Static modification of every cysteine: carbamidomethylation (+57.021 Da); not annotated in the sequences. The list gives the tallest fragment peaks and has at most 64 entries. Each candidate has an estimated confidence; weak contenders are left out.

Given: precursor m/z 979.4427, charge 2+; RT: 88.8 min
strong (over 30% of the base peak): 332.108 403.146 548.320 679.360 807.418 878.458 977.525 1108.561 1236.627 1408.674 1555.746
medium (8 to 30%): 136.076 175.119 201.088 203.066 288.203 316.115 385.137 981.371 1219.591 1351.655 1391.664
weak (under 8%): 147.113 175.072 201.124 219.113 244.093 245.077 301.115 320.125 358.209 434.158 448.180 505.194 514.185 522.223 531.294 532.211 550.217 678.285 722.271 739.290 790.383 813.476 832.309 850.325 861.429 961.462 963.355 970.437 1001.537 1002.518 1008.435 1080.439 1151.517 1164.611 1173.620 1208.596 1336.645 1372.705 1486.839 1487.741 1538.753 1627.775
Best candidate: SDEAFGDQMVAQMPYLR
ID confidence: 99%
Modified residues: none | Calculated monoisotopic mass: 1956.8710 Da | Bonds covered: 14 of 16 | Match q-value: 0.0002 | Observed mass: 1956.871 Da
Matched peaks: 136.076: Imm-Y | 175.072: a(2) | 175.119: y(1) | 201.088: internal EA | 203.066: b(2) | 219.113: internal AF | 244.093: internal DQ | 245.077: internal DE | 288.203: y(2) | 301.115: internal GDQ | 316.115: internal DEA | 320.125: internal FGD | 332.108: b(3) | 385.137: b(4)-H2O | 403.146: b(4) | 448.180: internal FGDQ | 522.223: a(5) | 531.294: y(4)-NH3 | 532.211: b(5)-H2O | 548.320: y(4) | 550.217: b(5) | 679.360: y(5) | 722.271: b(7) | 807.418: y(6) | 832.309: b(8)-H2O | 850.325: b(8) | 861.429: y(7)-NH3 | 878.458: y(7) | 963.355: b(9)-H2O | 970.437: prec-H2O 2+ | 977.525: y(8) | 981.371: b(9) | 1080.439: b(10) | 1108.561: y(9) | 1219.591: y(10)-NH3 | 1236.627: y(10) | 1351.655: y(11) | 1408.674: y(12) | 1555.746: y(13)

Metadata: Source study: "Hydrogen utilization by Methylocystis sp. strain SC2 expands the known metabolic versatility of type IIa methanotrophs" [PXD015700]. The sample was obtained from Methylocystis hydrogenophila. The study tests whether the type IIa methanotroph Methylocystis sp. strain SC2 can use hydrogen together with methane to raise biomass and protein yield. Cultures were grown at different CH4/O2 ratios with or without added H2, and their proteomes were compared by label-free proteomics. Proteins were cut into peptides with trypsin. Tandem mass spectra were obtained on Q Exactive.